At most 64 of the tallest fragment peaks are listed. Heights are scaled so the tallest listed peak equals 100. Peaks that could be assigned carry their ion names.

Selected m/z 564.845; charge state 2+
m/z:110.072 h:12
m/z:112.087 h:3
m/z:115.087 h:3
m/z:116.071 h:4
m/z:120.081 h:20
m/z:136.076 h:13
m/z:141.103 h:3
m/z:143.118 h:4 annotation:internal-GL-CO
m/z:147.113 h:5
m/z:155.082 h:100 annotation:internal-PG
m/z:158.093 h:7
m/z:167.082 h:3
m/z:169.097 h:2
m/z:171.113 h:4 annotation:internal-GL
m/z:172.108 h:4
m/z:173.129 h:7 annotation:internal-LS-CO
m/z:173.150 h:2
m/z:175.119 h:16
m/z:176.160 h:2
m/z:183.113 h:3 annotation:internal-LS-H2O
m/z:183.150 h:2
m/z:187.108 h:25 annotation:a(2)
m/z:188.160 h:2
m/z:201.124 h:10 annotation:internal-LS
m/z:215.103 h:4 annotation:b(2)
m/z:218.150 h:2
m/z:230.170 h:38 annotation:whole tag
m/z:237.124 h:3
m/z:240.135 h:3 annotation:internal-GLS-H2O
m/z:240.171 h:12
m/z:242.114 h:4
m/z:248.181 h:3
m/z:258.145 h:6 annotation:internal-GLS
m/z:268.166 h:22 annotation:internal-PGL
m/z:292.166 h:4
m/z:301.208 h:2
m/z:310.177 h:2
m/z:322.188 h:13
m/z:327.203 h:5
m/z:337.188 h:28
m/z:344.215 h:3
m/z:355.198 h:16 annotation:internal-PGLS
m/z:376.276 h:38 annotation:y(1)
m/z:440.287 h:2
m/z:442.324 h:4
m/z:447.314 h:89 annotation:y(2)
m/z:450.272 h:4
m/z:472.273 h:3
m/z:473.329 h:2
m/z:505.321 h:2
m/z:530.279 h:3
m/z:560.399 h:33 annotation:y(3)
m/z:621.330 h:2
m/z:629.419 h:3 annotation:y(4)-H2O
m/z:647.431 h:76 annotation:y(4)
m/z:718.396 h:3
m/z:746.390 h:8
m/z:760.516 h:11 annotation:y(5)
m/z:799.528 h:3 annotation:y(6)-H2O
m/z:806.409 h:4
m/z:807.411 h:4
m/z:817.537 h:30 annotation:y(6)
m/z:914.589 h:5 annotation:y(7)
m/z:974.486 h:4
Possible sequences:
1. DVPGLSIAK[+229.1629] (confidence 99%)
Molecular formula: C48[13C]4H90N11[15N]O15
Cleavages seen: 7 of 8
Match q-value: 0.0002
Neutral mass: 1127.675 Da

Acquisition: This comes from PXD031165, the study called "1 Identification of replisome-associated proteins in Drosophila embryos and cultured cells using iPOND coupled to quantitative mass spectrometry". Source species: Drosophila melanogaster. Sample conditions: extract: iPOND streptavidin pull-down of EdU-labelled nascent chromatin; multiplexed conditions: EdU pulse and thymidine chase replicates. The digesting enzyme was trypsin. Fragmentation = HCD.